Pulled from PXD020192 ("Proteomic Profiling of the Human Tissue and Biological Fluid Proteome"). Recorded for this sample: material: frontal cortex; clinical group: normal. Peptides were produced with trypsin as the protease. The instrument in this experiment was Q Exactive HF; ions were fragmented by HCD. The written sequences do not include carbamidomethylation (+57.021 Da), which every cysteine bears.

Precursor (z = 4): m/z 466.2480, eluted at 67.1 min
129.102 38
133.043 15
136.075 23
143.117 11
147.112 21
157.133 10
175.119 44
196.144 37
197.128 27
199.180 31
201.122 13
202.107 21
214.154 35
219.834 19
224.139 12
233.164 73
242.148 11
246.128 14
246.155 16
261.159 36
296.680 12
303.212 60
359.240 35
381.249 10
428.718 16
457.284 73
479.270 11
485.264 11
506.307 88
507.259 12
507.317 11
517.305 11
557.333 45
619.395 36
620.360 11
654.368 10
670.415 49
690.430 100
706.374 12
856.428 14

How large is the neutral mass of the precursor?
It comes to 1860.963 Da, via (m/z − 1.00728) × 4.

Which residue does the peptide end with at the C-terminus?
R = arginine.

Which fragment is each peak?
m/z 175.119: y_1 +R
m/z 303.212: y_2 +K
m/z 517.305: y_4 +VD
m/z 654.368: y_5 +H
m/z 856.428: y_7 +SD
m/z 428.718: y_7++
m/z 485.264: y_8++ +L
m/z 507.259: b_6
m/z 620.360: b_7 +L
m/z 479.270: a_6
m/z 133.043: imm(C(cam))

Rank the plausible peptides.
AGAHGLLCLLSDHVDKR
Probability correct: 99%